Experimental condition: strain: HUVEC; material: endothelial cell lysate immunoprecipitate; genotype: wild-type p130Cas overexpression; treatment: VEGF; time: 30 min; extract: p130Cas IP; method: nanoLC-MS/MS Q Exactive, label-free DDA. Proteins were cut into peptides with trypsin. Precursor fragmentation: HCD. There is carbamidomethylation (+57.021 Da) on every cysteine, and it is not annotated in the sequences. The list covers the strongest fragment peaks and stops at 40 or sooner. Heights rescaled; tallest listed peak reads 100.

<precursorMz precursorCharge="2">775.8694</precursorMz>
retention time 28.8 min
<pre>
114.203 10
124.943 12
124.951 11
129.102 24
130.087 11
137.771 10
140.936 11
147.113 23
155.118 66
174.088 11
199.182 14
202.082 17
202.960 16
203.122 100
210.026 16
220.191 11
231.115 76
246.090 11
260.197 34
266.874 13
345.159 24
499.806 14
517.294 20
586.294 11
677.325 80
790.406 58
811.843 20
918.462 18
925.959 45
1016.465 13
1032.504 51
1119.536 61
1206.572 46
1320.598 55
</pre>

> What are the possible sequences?
1) VMNSSNQLCEQLK - confident, 99%

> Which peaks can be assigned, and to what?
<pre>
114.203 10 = ?
124.943 12 = ?
124.951 11 = ?
129.102 24 = y1-H2O
130.087 11 = y1-NH3
137.771 10 = ?
140.936 11 = ?
147.113 23 = y1
155.118 66 = ?
174.088 11 = NS-CO internal
199.182 14 = ?
202.082 17 = NS internal
202.960 16 = ?
203.122 100 = a2
210.026 16 = ?
220.191 11 = ?
231.115 76 = b2
246.090 11 = MN internal
260.197 34 = y2
266.874 13 = ?
345.159 24 = b3
499.806 14 = ?
517.294 20 = y4
586.294 11 = ?
677.325 80 = y5
790.406 58 = y6
811.843 20 = ?
918.462 18 = y7
925.959 45 = ?
1016.465 13 = ?
1032.504 51 = y8
1119.536 61 = y9
1206.572 46 = y10
1320.598 55 = y11
</pre>

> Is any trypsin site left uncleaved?
Count: 0.